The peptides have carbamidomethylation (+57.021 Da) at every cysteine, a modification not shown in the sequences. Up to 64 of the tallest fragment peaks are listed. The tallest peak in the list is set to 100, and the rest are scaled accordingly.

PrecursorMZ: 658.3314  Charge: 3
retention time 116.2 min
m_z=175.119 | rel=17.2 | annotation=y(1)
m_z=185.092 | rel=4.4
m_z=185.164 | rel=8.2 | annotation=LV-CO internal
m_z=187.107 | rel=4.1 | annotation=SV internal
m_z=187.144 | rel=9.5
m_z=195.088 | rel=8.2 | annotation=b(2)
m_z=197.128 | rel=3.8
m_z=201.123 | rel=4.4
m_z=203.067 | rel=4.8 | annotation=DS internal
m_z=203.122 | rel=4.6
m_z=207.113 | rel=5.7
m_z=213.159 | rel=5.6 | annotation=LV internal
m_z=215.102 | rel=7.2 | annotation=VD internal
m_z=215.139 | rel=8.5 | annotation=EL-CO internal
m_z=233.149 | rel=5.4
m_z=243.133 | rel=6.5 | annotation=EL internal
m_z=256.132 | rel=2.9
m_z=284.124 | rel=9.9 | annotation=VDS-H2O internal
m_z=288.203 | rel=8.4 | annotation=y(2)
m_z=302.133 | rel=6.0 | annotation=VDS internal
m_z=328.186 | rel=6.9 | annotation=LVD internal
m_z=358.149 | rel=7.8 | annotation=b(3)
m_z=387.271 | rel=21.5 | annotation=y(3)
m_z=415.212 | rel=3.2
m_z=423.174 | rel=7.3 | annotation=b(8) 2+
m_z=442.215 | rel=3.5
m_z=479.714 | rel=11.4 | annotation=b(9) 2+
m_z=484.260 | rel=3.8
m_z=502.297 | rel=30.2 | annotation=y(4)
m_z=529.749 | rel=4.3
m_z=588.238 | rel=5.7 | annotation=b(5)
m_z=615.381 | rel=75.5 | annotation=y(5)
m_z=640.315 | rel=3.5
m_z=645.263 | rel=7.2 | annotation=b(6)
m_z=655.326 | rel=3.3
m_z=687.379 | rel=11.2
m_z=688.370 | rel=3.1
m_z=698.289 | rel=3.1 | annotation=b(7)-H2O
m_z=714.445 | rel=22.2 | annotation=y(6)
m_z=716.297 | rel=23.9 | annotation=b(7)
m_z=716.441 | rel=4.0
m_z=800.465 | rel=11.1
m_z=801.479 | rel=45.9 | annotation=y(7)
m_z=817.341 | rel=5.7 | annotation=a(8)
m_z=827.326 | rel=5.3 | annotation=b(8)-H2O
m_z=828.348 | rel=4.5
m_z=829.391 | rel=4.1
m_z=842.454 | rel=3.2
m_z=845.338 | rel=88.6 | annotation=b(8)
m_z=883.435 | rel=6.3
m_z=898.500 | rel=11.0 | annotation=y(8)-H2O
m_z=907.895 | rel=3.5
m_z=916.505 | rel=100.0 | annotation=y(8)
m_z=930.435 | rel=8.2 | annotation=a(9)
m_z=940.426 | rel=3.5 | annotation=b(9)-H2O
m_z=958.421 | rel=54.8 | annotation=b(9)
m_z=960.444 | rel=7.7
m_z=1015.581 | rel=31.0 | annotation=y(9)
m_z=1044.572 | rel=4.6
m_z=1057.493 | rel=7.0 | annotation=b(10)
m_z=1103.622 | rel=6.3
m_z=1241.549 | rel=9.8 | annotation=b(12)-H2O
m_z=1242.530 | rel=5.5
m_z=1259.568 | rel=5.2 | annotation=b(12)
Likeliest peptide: GHYTEGAELVDSVLDVIR, 0.99
Modified residues: none | Intensity explained: 83% | Bonds covered: 15 of 17 | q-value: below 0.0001 | Neutral mass: 1971.972 Da | Order taken from the database: G1-H2, T4-E5

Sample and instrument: This one is from Cricetulus griseus. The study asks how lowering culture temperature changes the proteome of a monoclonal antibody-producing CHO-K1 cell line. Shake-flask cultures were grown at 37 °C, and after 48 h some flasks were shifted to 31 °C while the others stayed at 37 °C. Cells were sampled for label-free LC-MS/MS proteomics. Sample conditions: strain: CHO-K1 (monoclonal antibody producing); material: cells; medium: SFM-II; treatment: temperature shift to 31 °C. Digestion of the proteins employed trypsin. The measurements used Orbitrap Eclipse as the mass spectrometer and HCD for fragmentation.